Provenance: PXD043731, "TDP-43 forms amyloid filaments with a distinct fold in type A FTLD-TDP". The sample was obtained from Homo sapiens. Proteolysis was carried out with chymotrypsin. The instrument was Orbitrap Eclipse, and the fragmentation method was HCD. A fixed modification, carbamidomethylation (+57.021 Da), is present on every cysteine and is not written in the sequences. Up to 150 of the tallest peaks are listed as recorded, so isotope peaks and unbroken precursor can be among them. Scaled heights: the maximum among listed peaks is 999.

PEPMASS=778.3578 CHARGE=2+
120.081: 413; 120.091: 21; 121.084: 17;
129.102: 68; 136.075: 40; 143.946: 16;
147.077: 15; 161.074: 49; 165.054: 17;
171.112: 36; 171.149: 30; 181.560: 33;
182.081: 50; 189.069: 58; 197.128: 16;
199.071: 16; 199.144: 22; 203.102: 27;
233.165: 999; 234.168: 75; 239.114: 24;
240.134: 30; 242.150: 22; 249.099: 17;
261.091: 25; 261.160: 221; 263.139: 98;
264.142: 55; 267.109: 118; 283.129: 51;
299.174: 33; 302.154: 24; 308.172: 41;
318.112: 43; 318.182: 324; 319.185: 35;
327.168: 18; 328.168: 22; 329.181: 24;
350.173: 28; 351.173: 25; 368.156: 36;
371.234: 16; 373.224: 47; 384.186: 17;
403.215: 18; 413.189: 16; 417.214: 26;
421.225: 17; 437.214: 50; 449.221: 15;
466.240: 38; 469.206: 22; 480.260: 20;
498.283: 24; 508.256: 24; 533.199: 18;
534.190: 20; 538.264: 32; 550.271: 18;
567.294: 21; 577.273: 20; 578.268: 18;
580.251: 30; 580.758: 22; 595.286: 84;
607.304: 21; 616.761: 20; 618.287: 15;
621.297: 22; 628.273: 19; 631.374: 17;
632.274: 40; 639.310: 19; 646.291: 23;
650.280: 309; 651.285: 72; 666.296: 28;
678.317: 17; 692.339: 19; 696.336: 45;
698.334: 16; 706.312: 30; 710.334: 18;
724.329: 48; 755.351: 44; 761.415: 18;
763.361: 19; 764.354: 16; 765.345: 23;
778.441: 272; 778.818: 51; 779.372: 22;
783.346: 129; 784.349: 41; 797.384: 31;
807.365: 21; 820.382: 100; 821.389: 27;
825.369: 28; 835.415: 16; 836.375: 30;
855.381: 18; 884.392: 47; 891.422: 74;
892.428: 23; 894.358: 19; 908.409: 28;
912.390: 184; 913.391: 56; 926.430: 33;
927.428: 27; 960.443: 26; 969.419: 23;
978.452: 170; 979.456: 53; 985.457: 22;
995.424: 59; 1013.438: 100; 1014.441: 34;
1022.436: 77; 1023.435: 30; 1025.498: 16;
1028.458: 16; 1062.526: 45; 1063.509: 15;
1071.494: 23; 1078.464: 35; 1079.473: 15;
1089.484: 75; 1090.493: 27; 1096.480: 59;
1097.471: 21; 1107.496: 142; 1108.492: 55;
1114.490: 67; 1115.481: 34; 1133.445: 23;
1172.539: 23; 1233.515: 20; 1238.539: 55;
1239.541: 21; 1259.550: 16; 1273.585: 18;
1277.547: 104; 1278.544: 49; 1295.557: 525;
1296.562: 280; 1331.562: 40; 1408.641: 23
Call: FIGMESAGIHETTY [0.99]
Modified residues: none | Precursor mass error: -0.9 ppm | Share of listed intensity explained: 61% | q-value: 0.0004 | Observed mass: 1554.701 Da | Cleavage: one end was not made by the enzyme | Order taken from the database: H10-E11
Explained peaks:
120.081 → imm(F)
121.084 → imm(F) M+1
136.075 → imm(Y)
161.074 → internal GM-CO
171.112 → internal IG
182.081 → y1+
189.069 → internal GM
203.102 → internal TT
233.165 → a2+
234.168 → a2+ M+1
239.114 → internal HE-CO
242.150 → internal AGI
249.099 → internal HE-H2O
261.091 → internal ME
261.160 → b2+
267.109 → internal HE
283.129 → y2+
302.154 → internal IGM
308.172 → internal GIH
318.112 → internal GME
318.182 → b3+
319.185 → b3+ M+1
329.181 → internal SAGI
368.156 → internal HET
421.225 → a4+
437.214 → y8-H2O++
449.221 → b4+
469.206 → internal HETT
550.271 → a5+
578.268 → b5+
632.274 → y5-H2O+
650.280 → y5+
651.285 → y5+ M+1
763.361 → y6+
820.382 → y7+
821.389 → y7+ M+1
891.422 → y8+
892.428 → y8+ M+1
960.443 → y9-H2O+
978.452 → y9+
979.456 → y9+ M+1
1025.498 → b10-H2O+
1089.484 → y10-H2O+
1090.493 → y10-H2O+ M+1
1107.496 → y10+
1108.492 → y10+ M+1
1172.539 → b11+
1238.539 → y11+
1239.541 → y11+ M+1
1273.585 → b12+
1277.547 → y12-H2O+
1278.544 → y12-H2O+ M+1
1295.557 → y12+
1296.562 → y12+ M+1
1408.641 → y13+